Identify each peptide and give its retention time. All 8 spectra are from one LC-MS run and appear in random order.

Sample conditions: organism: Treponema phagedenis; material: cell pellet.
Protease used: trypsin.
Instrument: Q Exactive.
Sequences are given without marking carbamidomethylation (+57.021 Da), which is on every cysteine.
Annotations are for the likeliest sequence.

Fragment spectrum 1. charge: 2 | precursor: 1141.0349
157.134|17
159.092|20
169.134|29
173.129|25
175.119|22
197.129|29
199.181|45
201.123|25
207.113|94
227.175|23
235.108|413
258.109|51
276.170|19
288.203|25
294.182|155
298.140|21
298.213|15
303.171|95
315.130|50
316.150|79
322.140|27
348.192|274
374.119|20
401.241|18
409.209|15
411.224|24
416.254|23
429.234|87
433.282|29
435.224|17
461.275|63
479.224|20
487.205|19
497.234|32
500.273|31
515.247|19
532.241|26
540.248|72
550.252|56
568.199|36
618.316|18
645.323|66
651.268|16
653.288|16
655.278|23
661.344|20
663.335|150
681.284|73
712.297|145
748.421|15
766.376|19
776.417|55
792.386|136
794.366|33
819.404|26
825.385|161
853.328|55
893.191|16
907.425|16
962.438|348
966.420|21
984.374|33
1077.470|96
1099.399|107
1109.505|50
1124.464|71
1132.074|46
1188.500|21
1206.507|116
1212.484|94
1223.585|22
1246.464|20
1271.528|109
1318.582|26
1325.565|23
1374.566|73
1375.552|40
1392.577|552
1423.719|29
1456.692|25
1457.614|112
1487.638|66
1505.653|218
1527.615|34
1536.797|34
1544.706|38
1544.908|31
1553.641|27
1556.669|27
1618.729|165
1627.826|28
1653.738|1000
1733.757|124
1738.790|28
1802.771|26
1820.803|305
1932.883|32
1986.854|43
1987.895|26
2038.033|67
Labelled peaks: y2 (294.182) | y3 (409.209) | y4 (540.248) | y5 (655.278) | y6 (712.297) | y7 (825.385) | y8 (962.438) | y9 (1077.470) | y10 (1206.507) | y12 (1392.577) | y13 (1505.653) | y14 (1618.729) | y15 (1733.757) | y16 (1820.803) | b2 (235.108) | b3 (348.192) | b4 (461.275) | b6 (663.335) | b7 (776.417) | b13 (1456.692) | b18 (1987.895) | y2-H2O (276.170) | y10-H2O (1188.500) | y12-H2O (1374.566) | y12-NH3 (1375.552) | y13-H2O (1487.638) | y16-H2O (1802.771) | b6-H2O (645.323) | a2 (207.113) | a4 (433.282) | a7 (748.421) | int(LS-CO) (173.129) | int(IL-CO) (199.181) | int(LS) (201.123) | int(IL) (227.175) | int(LSD-H2O) (298.140) | int(AIL) (298.213) | int(LSD) (316.150) | int(EED) (374.119) | int(ILSD) (429.234)
Top hit: YAILSDILGEEDHLGDMDFK
Confidence: good, 90%
tR = 74.4 min

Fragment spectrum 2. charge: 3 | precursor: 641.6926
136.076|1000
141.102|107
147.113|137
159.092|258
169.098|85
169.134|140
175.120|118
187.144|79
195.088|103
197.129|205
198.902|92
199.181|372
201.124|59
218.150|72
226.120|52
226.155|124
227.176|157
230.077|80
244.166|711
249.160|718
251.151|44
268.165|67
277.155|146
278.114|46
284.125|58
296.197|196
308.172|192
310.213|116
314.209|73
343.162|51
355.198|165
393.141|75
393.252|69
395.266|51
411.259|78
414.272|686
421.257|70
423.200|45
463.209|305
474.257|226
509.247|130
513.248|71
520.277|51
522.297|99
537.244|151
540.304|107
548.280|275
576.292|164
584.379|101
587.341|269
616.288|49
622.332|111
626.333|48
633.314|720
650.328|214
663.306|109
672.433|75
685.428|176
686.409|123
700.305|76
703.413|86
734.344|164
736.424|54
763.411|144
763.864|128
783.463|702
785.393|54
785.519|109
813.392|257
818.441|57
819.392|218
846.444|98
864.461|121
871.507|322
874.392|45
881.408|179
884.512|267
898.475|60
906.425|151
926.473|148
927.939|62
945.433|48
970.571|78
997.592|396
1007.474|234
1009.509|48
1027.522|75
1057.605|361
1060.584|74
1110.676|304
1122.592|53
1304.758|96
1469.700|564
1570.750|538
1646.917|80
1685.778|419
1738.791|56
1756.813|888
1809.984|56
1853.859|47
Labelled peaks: y1 (147.113) | y2 (244.166) | y4 (474.257) | y5 (587.341) | y6 (686.409) | y7 (783.463) | y8 (884.512) | y9 (997.592) | y10 (1110.676) | y12 (1304.758) | y15 (1646.917) | y16 (1809.984) | b2 (277.155) | b7 (813.392) | b8 (926.473) | b9(2+) (520.277) | y2-H2O (226.155) | y3-H2O (355.198) | b10-H2O (1122.592) | a2 (249.160) | a7 (785.393) | a8 (898.475) | int(IGH) (308.172) | int(PVI) (310.213) | int(NDI) (343.162) | int(YND) (393.141) | int(LTPV) (411.259) | int(IGHL) (421.257) | int(DIGH) (423.200) | int(PVITE) (540.304) | imm. Y (136.076)
Top hit: LYNDIGHLLTPVITEPK
Confidence: firm, 99%
Likely interfering peptide: IISVWTGIPVAK, 2+, precursor 642.39. Ions: y2 (218.150) | b2 (227.176) | b3 (314.209) | y4 (414.272) | y6 (584.379) | y7 (685.428) | y8 (871.507) | y9 (970.571) | y10 (1057.605)
tR = 61.6 min

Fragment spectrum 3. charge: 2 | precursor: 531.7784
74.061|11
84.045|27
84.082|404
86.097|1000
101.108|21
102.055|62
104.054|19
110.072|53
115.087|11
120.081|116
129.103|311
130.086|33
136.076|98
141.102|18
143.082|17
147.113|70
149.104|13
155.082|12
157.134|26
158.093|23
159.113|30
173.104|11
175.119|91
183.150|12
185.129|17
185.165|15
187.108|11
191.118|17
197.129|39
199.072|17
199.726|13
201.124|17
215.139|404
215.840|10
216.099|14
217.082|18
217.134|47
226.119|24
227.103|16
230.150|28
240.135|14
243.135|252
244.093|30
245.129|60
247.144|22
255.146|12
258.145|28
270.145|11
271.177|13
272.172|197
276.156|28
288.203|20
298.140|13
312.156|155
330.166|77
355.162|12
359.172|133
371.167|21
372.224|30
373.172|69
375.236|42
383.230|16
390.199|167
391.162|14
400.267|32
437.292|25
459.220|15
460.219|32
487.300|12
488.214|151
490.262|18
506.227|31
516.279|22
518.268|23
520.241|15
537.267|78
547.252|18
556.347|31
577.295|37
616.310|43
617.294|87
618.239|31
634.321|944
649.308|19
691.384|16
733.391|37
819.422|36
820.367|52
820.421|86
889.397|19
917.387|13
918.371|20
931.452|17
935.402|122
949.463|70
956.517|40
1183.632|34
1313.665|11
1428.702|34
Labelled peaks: y1 (147.113) | y2 (276.156) | y3 (390.199) | y4 (537.267) | y5 (634.321) | y6 (733.391) | y7 (820.421) | y8 (949.463) | b2 (243.135) | b3 (330.166) | y1-H2O (129.103) | y1-NH3 (130.086) | y2-H2O (258.145) | y3-NH3 (373.172) | y4-NH3 (520.241) | y5-H2O (616.310) | y5-NH3 (617.294) | y8-H2O (931.452) | b3-H2O (312.156) | a2 (215.139) | int(SV-CO) (159.113) | int(SV) (187.108) | int(VP) (197.129) | int(ES-H2O) (199.072) | int(NE-CO) (216.099) | int(ES) (217.082) | int(PF-CO) (217.134) | int(NE) (244.093) | int(PF) (245.129) | int(PFN) (359.172) | int(FNE) (391.162) | int(PFNE) (488.214) | imm. E-H2O (84.045) | imm. K-NH3 (84.082) | imm. L/I (86.097) | imm. K (101.108) | imm. E (102.055) | imm. F (120.081)
Top hit: IESVPFNEK
Confidence: firm, 99%
tR = 36.4 min

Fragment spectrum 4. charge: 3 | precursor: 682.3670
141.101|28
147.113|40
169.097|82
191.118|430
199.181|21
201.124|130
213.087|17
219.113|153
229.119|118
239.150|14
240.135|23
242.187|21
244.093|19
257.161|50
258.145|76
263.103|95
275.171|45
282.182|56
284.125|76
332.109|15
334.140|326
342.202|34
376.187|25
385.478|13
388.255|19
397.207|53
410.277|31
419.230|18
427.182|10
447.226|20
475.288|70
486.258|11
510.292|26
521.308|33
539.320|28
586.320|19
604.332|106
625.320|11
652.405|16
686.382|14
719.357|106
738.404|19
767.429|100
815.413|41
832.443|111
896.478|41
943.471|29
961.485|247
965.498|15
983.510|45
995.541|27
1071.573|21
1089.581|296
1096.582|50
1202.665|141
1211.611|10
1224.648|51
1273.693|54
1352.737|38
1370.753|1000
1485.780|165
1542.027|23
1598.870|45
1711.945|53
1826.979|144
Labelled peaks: y1 (147.113) | y2 (275.171) | y3 (388.255) | y4 (475.288) | y5 (604.332) | y6 (719.357) | y7 (832.443) | y8 (961.485) | y9 (1089.581) | y10 (1202.665) | y11 (1273.693) | y12 (1370.753) | y13 (1485.780) | y14 (1598.870) | y15 (1711.945) | y16 (1826.979) | b2 (219.113) | b3 (334.140) | b4 (447.226) | y2-H2O (257.161) | y2-NH3 (258.145) | y5-H2O (586.320) | y7-NH3 (815.413) | y8-H2O (943.471) | y9-H2O (1071.573) | y12-H2O (1352.737) | a2 (191.118) | a4 (419.230) | int(PA) (169.097) | int(SL) (201.124) | int(DP) (213.087) | int(DL) (229.119) | int(LK) (242.187) | int(FD) (263.103) | int(PAL) (282.182) | int(DPA) (284.125) | int(DES) (332.109) | int(DLI) (342.202) | int(FDL) (376.187) | int(IDPA) (397.207) | int(PALK) (410.277) | int(KEID) (486.258) | int(PALKE) (539.320) | int(PALKEI) (652.405)
Top hit: AFDLIDPALKEIDESLQK
Confidence: firm, 99%
tR = 77.4 min

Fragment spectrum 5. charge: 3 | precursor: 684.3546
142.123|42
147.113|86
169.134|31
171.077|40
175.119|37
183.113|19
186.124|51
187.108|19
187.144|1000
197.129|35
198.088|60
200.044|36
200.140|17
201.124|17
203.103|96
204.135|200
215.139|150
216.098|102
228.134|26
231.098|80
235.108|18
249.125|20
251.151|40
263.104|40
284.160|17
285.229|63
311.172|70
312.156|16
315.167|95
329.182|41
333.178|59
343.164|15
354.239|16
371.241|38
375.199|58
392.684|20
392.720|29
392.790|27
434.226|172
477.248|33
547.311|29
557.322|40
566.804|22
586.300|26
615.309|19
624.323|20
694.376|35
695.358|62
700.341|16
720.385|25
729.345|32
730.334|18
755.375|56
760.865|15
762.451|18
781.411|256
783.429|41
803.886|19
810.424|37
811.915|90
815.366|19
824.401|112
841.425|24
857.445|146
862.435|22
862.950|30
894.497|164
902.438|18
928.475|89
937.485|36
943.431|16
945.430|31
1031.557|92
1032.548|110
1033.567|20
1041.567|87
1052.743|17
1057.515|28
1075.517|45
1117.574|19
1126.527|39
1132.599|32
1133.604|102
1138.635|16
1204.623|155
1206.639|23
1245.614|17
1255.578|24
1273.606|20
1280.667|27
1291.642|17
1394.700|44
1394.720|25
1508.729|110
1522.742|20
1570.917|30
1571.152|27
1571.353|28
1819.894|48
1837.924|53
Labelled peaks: y1 (147.113) | y2 (204.135) | y3 (333.178) | y4 (434.226) | y5 (547.311) | y6 (694.376) | y7 (781.411) | y8 (894.497) | y9 (1031.557) | y10 (1132.599) | y10(2+) (566.804) | y12 (1394.700) | y13 (1508.729) | b2 (215.139) | b3 (329.182) | y2-H2O (186.124) | y2-NH3 (187.108) | y3-H2O (315.167) | y16-NH3 (1819.894) | b2-H2O (197.129) | b3-H2O (311.172) | b3-NH3 (312.156) | a2 (187.144) | int(LS-H2O) (183.113) | int(NT-H2O) (198.088) | int(LN-CO) (200.140) | int(LS) (201.124) | int(TE-CO) (203.103) | int(NT) (216.098) | int(LN) (228.134) | int(TE) (231.098) | int(SF) (235.108) | int(FT) (249.125) | int(HL) (251.151) | int(DF) (263.104) | int(LND) (343.164)
Top hit: TLNTLNDFTHLSFITEGK
Confidence: firm, 99%
tR = 66.1 min

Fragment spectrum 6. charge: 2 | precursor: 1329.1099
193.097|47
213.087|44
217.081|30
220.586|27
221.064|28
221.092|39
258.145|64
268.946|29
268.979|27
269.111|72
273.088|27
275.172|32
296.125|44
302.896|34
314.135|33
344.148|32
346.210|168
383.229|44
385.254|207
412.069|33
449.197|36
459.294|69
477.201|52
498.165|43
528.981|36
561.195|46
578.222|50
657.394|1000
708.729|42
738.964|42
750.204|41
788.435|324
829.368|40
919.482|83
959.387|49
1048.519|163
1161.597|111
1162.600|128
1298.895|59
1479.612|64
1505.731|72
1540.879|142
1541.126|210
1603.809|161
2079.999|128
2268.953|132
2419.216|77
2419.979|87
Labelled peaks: y2 (275.172) | y3 (346.210) | y4 (459.294) | y6 (657.394) | y7 (788.435) | y8 (919.482) | y9 (1048.519) | y10 (1161.597) | y14 (1603.809) | y18 (2079.999) | b2 (221.092) | b5 (578.222) | y2-NH3 (258.145) | b5-NH3 (561.195) | a2 (193.097) | int(PD) (213.087) | int(DT) (217.081) | int(PDT-H2O) (296.125) | int(PDT) (314.135) | int(VDE) (344.148) | int(PTIA) (383.229) | int(PDTY) (477.201) | y10 iso1 (1162.600)
Top hit: GYENNPDTYVDEVIEMMPTIAQK
Confidence: firm, 99%
tR = 83.9 min

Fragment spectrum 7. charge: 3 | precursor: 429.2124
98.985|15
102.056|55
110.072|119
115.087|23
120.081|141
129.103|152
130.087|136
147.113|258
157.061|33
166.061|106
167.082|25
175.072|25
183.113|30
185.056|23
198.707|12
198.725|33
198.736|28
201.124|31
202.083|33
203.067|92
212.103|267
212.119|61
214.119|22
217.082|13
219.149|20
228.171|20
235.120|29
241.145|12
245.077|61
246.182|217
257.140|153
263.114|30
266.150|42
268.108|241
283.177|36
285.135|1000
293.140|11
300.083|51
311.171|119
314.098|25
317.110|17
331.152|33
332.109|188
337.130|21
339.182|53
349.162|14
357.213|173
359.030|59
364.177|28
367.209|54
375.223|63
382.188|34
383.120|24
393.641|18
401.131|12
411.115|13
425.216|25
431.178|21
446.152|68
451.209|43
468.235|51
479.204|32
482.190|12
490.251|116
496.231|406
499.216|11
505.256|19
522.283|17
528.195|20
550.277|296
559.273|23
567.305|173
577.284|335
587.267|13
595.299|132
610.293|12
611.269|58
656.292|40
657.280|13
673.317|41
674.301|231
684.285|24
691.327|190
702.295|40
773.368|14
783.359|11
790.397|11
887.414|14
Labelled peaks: y1 (147.113) | y2 (246.182) | y3 (375.223) | y4 (490.251) | y5 (577.284) | y6 (691.327) | y7 (790.397) | b2 (285.135) | b3 (382.188) | b4 (496.231) | b5 (595.299) | y1-H2O (129.103) | y1-NH3 (130.087) | y2-H2O (228.171) | y3-H2O (357.213) | y5-H2O (559.273) | y6-H2O (673.317) | y6-NH3 (674.301) | y7-NH3 (773.368) | y8-NH3 (887.414) | b3-H2O (364.177) | b4-NH3 (479.204) | a2 (257.140) | a4 (468.235) | a5 (567.305) | int(SD-CO) (175.072) | int(SD-H2O) (185.056) | int(NS) (202.083) | int(SD) (203.067) | int(PN) (212.103) | int(NV) (214.119) | int(DE-CO) (217.082) | int(HP) (235.120) | int(DE) (245.077) | int(PNV) (311.171) | int(SDE-H2O) (314.098) | int(NSD) (317.110) | int(SDE) (332.109) | int(HPN) (349.162) | int(PNVN) (425.216) | int(SDEV) (431.178) | int(NSDE) (446.152) | imm. E (102.056) | imm. H (110.072) | imm. F (120.081)
Top hit: FHPNVNSDEVK
Confidence: firm, 99%
tR = 25.2 min

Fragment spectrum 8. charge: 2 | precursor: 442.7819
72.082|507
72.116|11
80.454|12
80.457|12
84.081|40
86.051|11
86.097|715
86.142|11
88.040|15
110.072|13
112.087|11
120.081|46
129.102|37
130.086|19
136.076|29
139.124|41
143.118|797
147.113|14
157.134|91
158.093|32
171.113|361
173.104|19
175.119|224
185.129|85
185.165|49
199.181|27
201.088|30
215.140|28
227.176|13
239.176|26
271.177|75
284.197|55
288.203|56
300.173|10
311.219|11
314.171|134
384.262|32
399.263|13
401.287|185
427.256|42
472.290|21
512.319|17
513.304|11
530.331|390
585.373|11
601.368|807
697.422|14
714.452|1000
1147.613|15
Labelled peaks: y1 (175.119) | y2 (288.203) | y3 (401.287) | y4 (530.331) | y5 (601.368) | y6 (714.452) | b2 (171.113) | b3 (284.197) | y1-NH3 (158.093) | y2-NH3 (271.177) | y3-NH3 (384.262) | y4-H2O (512.319) | y4-NH3 (513.304) | y6-NH3 (697.422) | a2 (143.118) | int(LA-CO) (157.134) | int(LA) (185.129) | int(IL-CO) (199.181) | int(AE) (201.088) | int(IL) (227.176) | int(LAE) (314.171) | int(LAEI) (427.256) | imm. V (72.082) | imm. L/I (86.097) | imm. R-NH3 (112.087)
Top hit: AVLAEILR
Confidence: firm, 99%
tR = 51.2 min